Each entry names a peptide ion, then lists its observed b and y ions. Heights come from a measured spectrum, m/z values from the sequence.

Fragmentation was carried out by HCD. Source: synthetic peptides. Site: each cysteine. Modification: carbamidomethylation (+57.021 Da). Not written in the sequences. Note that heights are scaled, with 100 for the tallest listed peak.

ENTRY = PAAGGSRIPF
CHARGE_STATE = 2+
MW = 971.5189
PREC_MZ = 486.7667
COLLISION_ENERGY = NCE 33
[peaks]
166.086 1 [y(1)]
169.097 60 [b(2)]
240.134 13 [b(3)]
263.139 17 [y(2)]
297.156 2 [b(4)]
299.159 4 [b(7) 2+]
310.182 1 [y(5) 2+]
354.177 1 [b(5)]
355.701 3 [b(8) 2+]
367.203 1 [y(7) 2+]
376.223 1 [y(3)]
402.722 1 [y(8) 2+]
404.227 1 [b(9) 2+]
532.324 1 [y(4)]
597.310 6 [b(7)]
619.356 2 [y(5)]
676.378 9 [y(6)]
710.394 5 [b(8)]
733.399 44 [y(7)]
804.436 100 [y(8)]
875.473 72 [y(9)]
END

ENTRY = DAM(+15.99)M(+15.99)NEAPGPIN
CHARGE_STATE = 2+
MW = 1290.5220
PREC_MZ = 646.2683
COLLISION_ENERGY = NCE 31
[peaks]
133.061 24 [y(1)]
187.071 1 [b(2)]
246.145 4 [y(2)]
334.107 11 [b(3)]
343.198 22 [y(3)]
400.219 9 [y(4)]
481.142 9 [b(4)]
497.272 100 [y(5)]
568.309 25 [y(6)]
595.185 7 [b(5)]
724.228 24 [b(6)]
795.265 30 [b(7)]
892.318 1 [b(8)]
949.339 24 [b(9)]
1159.476 1 [b(11)]
END

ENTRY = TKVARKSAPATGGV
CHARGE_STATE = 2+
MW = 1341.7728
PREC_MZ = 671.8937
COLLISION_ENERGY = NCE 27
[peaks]
175.108 6 [y(2)]
230.150 19 [b(2)]
329.218 10 [b(3)]
333.177 19 [y(4)]
404.214 5 [y(5)]
470.290 4 [b(9) 2+]
501.267 100 [y(6)]
505.809 37 [b(10) 2+]
556.333 99 [b(11) 2+]
557.322 27 [y(12) 2+]
572.304 22 [y(7)]
584.844 73 [b(12) 2+]
613.354 75 [b(13) 2+]
621.370 9 [y(13) 2+]
659.336 9 [y(8)]
684.452 19 [b(6)]
771.484 14 [b(7)]
787.431 6 [y(9)]
842.521 95 [b(8)]
939.573 7 [b(9)]
943.532 7 [y(10)]
1010.611 25 [b(10)]
1014.569 21 [y(11)]
1113.637 26 [y(12)]
END

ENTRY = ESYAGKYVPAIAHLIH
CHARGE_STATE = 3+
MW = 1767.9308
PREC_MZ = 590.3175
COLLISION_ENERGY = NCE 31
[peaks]
156.077 78 [y(1)]
217.082 14 [b(2)]
260.156 17 [y(4) 2+]
269.161 25 [y(2)]
295.674 19 [y(5) 2+]
352.216 17 [y(6) 2+]
380.145 11 [b(3)]
382.245 18 [y(3)]
387.735 3 [y(7) 2+]
400.185 2 [b(7) 2+]
436.261 100 [y(8) 2+]
449.719 2 [b(8) 2+]
451.182 5 [b(4)]
485.795 3 [y(9) 2+]
498.245 4 [b(9) 2+]
508.204 2 [b(5)]
519.304 50 [y(4)]
533.764 2 [b(10) 2+]
567.327 2 [y(10) 2+]
590.341 90 [y(5)]
631.374 4 [y(11) 2+]
636.299 7 [b(6)]
659.885 11 [y(12) 2+]
694.354 7 [b(13) 2+]
695.404 11 [y(13) 2+]
703.425 25 [y(6)]
750.896 5 [b(14) 2+]
774.462 17 [y(7)]
776.935 9 [y(14) 2+]
799.362 24 [b(7)]
820.451 5 [y(15) 2+]
871.515 63 [y(8)]
898.430 23 [b(8)]
970.583 4 [y(9)]
1066.520 13 [b(10)]
1133.647 4 [y(10)]
1179.604 2 [b(11)]
1250.642 4 [b(12)]
END

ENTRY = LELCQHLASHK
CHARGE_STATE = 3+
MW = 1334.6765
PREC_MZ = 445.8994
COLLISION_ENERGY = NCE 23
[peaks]
147.113 2 [y(1)]
243.134 27 [b(2)]
284.172 1 [y(2)]
346.696 1 [y(6) 2+]
356.218 1 [b(3)]
371.204 1 [y(3)]
391.187 1 [b(6) 2+]
410.725 1 [y(7) 2+]
447.729 1 [b(7) 2+]
483.247 2 [b(8) 2+]
490.740 12 [y(8) 2+]
516.249 1 [b(4)]
547.282 100 [y(9) 2+]
595.293 1 [b(10) 2+]
611.803 35 [y(10) 2+]
692.384 1 [y(6)]
781.366 1 [b(6)]
820.442 1 [y(7)]
965.487 1 [b(8)]
END

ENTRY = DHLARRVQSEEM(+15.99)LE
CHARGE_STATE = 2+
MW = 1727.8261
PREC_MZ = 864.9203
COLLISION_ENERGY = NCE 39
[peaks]
148.060 22 [y(1)]
253.093 100 [b(2)]
261.145 17 [y(2)]
366.177 27 [b(3)]
424.746 9 [b(7) 2+]
596.813 20 [b(10) 2+]
661.334 32 [b(11) 2+]
807.407 12 [y(13) 2+]
END

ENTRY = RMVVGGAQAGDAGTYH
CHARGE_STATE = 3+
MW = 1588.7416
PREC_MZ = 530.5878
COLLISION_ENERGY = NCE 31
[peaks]
156.077 100 [y(1)]
272.157 4 [b(5) 2+]
300.668 4 [b(6) 2+]
319.140 13 [y(2)]
336.187 24 [b(7) 2+]
387.217 8 [b(3)]
400.216 10 [b(8) 2+]
435.734 7 [b(9) 2+]
477.209 14 [y(4)]
486.286 12 [b(4)]
521.759 5 [b(11) 2+]
543.307 9 [b(5)]
548.246 18 [y(5)]
600.329 55 [b(6)]
663.273 9 [y(6)]
671.366 41 [b(7)]
720.295 39 [y(7)]
791.332 23 [y(8)]
799.424 23 [b(8)]
END

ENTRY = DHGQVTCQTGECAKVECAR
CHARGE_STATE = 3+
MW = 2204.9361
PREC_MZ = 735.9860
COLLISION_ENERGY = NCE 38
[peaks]
175.119 100 [y(1)]
253.093 69 [b(2)]
269.124 10 [b(5) 2+]
310.115 22 [b(3)]
381.700 9 [y(6) 2+]
406.187 17 [y(3)]
438.173 19 [b(4)]
535.229 31 [y(4)]
537.242 14 [b(5)]
634.298 41 [y(5)]
638.289 7 [b(6)]
762.393 22 [y(6)]
833.430 18 [y(7)]
993.460 22 [y(8)]
1179.525 19 [y(10)]
1280.572 14 [y(11)]
END